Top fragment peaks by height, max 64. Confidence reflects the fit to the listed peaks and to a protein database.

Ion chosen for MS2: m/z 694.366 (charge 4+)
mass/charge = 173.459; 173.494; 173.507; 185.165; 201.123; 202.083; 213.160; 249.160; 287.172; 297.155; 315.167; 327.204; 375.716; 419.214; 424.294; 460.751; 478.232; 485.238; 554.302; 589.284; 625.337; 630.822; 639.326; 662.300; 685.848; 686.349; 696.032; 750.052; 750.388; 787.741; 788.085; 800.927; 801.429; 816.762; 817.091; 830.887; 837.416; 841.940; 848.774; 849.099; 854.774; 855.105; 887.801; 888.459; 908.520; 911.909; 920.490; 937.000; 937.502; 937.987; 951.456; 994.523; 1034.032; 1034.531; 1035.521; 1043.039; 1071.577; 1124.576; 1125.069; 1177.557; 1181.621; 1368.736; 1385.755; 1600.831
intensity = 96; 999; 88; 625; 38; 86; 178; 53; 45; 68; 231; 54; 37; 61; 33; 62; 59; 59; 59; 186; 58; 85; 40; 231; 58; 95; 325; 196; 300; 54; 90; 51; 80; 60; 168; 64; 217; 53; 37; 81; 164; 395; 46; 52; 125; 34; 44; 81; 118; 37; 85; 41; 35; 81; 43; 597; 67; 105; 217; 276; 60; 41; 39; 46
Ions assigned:
a(2): 185.165
b(2): 213.160
internal-NSL-H2O: 297.155
internal-NSL: 315.167
b(3): 327.204
y(7) 2+: 419.214
internal-PVKV: 424.294
internal-NSLY: 478.232
internal-PDGSK: 485.238
y(10) 2+: 589.284
y(20) 3+: 750.052
y(20) 3+ iso1: 750.388
y(21) 3+: 787.741
y(14) 2+: 800.927
y(14) 2+ iso1: 801.429
y(22) 3+: 816.762
y(22) 3+ iso1: 817.091
y(7): 837.416
y(23) 3+: 854.774
y(23) 3+ iso1: 855.105
y(24) 3+: 887.801
y(17) 2+: 937.000
y(17) 2+ iso1: 937.502
y(8): 951.456
y(18) 2+: 994.523
y(19)-H2O 2+: 1034.032
y(19)-NH3 2+: 1034.531
y(19) 2+: 1043.039
y(20) 2+: 1124.576
y(20) 2+ iso1: 1125.069
y(10): 1177.557
y(14): 1600.831
Candidates:
1) LVNSLYPDGSKPVKVPENPPSM[Dioxidation]VFK, 0.85
PTMs: dioxidation on M22; Share of listed intensity explained: 60%; Bond coverage: 12 of 24; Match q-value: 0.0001; Precursor neutral mass: 2773.435 Da

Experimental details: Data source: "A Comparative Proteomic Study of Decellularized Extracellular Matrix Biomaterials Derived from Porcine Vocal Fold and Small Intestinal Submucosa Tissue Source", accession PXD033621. This sample is of Sus scrofa origin. Sample conditions: material: small intestinal submucosa; treatment: decellularized (commercial). Digestion enzyme: trypsin. Instrument for these spectra: Orbitrap Fusion.